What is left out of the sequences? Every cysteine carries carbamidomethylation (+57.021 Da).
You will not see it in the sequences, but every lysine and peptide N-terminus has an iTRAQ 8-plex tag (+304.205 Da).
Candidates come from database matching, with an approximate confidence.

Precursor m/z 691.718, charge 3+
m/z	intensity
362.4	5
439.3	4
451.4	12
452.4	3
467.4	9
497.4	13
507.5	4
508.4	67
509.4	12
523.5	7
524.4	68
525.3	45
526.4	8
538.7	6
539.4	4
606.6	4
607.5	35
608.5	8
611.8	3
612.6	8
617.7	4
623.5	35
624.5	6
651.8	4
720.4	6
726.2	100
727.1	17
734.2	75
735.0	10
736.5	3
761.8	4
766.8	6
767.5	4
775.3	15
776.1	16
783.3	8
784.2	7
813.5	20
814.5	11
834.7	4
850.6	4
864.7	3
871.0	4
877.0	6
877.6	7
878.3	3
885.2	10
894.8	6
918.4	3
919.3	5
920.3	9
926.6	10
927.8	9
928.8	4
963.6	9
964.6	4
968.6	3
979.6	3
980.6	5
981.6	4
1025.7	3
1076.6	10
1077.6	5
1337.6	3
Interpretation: GYPP(+15.99)EDIFNLVGK, doubtful, 20%; alternatively GYP(+15.99)PEDIFNLVGK, doubtful, 5%
Precursor neutral mass: 2072.132 Da
Marked peaks for the leading candidate:
ion	m/z
b1	362.4
y1	451.4
y1 iso1	452.4
a2	497.4
y2	508.4
y2 iso1	509.4
y3	607.5
y3 iso1	608.5
y10^2	726.2
b10^2	734.2
y11^2	775.3
b11^2	783.3
y5	834.7
b6	979.6

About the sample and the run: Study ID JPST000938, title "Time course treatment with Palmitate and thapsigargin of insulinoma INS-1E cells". The specimen is from Rattus rattus. Proteolysis was carried out with trypsin. Fragmentation: CID; instrument: LTQ Orbitrap Velos. MS2 resolution: low (0.5 m/z tolerance).